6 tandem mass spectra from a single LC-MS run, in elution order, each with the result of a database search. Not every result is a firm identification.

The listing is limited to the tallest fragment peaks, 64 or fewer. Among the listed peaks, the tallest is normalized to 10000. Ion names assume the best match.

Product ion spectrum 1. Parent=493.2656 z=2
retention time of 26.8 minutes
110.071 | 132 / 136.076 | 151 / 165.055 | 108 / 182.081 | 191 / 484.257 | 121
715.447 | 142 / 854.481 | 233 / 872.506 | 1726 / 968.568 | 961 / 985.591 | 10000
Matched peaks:
| m/z | ion |
|---|---|
| 110.071 | imm. H |
| 484.257 | precursor-H2O 2+ |
Leading candidate: HEVLHHTL
Probability: 60%

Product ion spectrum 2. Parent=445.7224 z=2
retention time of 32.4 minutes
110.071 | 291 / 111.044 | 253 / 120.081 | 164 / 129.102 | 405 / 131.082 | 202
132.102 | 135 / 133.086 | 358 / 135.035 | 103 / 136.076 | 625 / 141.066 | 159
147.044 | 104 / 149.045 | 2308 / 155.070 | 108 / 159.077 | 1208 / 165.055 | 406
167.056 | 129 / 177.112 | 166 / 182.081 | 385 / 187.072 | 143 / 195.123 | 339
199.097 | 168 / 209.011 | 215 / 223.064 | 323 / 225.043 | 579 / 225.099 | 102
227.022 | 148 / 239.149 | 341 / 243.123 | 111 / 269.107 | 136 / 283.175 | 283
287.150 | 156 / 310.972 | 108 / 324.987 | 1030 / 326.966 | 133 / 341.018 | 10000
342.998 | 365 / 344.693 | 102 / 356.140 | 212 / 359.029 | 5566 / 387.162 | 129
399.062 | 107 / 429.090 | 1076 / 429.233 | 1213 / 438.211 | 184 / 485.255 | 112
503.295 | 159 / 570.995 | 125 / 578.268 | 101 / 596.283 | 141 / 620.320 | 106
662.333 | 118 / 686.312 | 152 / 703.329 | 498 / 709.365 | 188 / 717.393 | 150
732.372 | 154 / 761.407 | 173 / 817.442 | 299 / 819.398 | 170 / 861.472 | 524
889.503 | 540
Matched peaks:
| m/z | ion |
|---|---|
| 159.077 | b2 |
| 136.076 | imm. Y |
| 182.081 | y1 |
| 110.071 | imm. H |
| 131.082 | a2 |
| 709.365 | b8 |
| 438.211 | b5 |
| 819.398 | y8 |
| 141.066 | b2-H2O |
| 732.372 | y7 |
| 596.283 | b7 |
| 578.268 | b7-H2O |
Leading candidate: ASAAHTGLY
Probability: 90%

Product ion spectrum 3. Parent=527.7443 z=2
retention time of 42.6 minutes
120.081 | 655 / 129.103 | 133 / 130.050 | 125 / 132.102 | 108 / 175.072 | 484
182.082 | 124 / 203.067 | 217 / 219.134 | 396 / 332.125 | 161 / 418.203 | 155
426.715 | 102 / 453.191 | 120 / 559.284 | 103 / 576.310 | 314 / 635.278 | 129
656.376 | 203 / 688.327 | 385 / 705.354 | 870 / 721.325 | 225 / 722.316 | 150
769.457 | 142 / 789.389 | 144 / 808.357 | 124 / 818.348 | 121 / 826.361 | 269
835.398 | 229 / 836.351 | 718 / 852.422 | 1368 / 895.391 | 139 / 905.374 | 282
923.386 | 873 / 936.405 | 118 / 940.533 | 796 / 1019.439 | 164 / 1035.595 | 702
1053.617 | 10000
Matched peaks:
| m/z | ion |
|---|---|
| 852.422 | y7 |
| 923.386 | b8 |
| 705.354 | y6 |
| 836.351 | b7 |
| 120.081 | imm. F |
| 175.072 | a2 |
| 219.134 | y2 |
| 688.327 | y6-NH3 |
| 576.310 | y5 |
| 905.374 | b8-H2O |
| 835.398 | y7-NH3 |
| 203.067 | b2 |
| 332.125 | b3-H2O |
| 418.203 | y7-NH3 2+ |
| 722.316 | b6 |
| 895.391 | a8 |
| 635.278 | b5 |
| 808.357 | a7 |
| 818.348 | b7-H2O |
| 453.191 | b8-H2O 2+ |
| 132.102 | y1 |
| 559.284 | y5-NH3 |
| 426.715 | y7 2+ |
Leading candidate: DSFERSNSL
Probability: 99%

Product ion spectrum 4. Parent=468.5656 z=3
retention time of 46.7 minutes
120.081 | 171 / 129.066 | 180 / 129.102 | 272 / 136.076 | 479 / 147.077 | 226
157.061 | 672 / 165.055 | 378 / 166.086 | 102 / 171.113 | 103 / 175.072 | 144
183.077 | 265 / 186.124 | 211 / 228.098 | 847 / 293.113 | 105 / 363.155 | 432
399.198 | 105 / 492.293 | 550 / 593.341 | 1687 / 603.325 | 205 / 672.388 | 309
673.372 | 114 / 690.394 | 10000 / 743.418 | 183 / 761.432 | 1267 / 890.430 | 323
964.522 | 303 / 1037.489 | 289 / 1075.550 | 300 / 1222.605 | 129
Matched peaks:
| m/z | ion |
|---|---|
| 136.076 | imm. Y |
| 1075.550 | b10-H2O |
| 186.124 | b2 |
| 120.081 | imm. F |
| 1222.605 | b11 |
| 293.113 | y2-H2O |
Leading candidate: GKFSSDRTITEY
Probability: 60%
Probably co-isolated: SSAPTARVF, charge 2, m/z 468.25; its peaks: y1 166.086, b2 175.072, y4 492.293, y5 593.341, y6 690.394, y7 761.432

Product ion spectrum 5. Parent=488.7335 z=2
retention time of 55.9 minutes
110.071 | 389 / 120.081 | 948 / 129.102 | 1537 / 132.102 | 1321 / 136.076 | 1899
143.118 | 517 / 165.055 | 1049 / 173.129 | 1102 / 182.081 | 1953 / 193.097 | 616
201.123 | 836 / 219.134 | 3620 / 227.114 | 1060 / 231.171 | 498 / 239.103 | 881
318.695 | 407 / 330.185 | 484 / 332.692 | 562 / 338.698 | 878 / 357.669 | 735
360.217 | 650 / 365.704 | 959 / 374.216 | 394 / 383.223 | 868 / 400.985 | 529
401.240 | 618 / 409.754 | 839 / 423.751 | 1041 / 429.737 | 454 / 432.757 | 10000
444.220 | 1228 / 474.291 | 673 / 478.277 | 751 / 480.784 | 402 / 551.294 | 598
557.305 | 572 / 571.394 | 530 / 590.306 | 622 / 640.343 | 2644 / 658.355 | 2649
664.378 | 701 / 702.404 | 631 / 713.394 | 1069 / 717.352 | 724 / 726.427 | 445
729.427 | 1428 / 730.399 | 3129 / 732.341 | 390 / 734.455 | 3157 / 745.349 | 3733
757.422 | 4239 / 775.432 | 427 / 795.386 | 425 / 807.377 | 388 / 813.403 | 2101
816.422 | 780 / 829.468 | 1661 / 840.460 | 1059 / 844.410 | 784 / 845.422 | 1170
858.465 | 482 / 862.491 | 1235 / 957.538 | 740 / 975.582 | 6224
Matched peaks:
| m/z | ion |
|---|---|
| 182.081 | y1 |
| 136.076 | imm. Y |
| 239.103 | y2 |
| 478.277 | b4 |
| 795.386 | b7 |
| 110.071 | imm. H |
Leading candidate: HQLVMEGY
Probability: 85%

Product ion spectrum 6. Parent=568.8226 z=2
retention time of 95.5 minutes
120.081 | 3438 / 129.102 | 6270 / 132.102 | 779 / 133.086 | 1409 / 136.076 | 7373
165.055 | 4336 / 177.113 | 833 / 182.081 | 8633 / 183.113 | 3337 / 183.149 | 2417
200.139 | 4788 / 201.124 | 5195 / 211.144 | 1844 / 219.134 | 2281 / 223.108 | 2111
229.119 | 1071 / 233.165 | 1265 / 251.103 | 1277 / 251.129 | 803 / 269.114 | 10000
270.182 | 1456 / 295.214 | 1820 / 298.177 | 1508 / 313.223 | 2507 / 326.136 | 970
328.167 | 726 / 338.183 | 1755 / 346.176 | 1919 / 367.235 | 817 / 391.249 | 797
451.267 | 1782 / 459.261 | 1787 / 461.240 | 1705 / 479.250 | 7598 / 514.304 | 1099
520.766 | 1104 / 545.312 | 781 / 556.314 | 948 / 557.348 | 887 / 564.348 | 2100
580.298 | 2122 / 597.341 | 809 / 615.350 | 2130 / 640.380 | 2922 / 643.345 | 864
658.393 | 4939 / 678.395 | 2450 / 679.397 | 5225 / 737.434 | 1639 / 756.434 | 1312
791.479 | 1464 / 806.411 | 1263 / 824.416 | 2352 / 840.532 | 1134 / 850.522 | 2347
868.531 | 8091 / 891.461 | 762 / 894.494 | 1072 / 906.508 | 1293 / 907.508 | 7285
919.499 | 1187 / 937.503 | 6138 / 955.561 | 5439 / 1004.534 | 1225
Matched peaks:
| m/z | ion |
|---|---|
| 269.114 | y2 |
| 182.081 | y1 |
| 868.531 | b8 |
| 479.250 | y4 |
| 136.076 | imm. Y |
| 937.503 | y8 |
| 955.561 | b9 |
| 201.124 | LS internal |
| 658.393 | b6 |
| 200.139 | b2 |
| 120.081 | imm. F |
| 183.113 | b2-NH3 |
| 640.380 | b6-H2O |
| 313.223 | b3 |
| 183.149 | LP-CO internal |
| 824.416 | y7 |
| 850.522 | b8-H2O |
| 580.298 | y5 |
| 346.176 | PFT internal |
| 211.144 | LP internal |
| 295.214 | b3-H2O |
| 459.261 | LPFT internal |
| 461.240 | y4-H2O |
| 737.434 | b7-H2O |
| 298.177 | PLS internal |
| 251.103 | y2-H2O |
| 806.411 | y7-H2O |
| 919.499 | y8-H2O |
| 840.532 | a8 |
| 556.314 | PFTPL internal |
| 557.348 | b5 |
| 643.345 | PFTPLS internal |
| 328.167 | PFT-H2O internal |
Leading candidate: AKLPFTPLSY
Probability: 99%
Probably co-isolated: EVDLNLLRY, charge 2, m/z 567.81; its peaks: b2 229.119, y2 338.183, y3 451.267, y4 564.348, y5 678.395, y6 791.479, y7 906.508

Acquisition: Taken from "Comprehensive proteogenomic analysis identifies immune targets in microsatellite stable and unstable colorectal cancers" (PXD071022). organism=Homo sapiens. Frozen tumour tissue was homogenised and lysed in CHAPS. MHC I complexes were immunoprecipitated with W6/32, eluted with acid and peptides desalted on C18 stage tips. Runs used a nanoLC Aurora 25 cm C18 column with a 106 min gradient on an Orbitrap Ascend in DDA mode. Conditions of this sample: material: primary tumor tissue (colon); clinical group: colorectal adenocarcinoma; extract: HLA class I peptides (W6/32 immunoprecipitation). Protease: none. Instrument of acquisition: Orbitrap Ascend.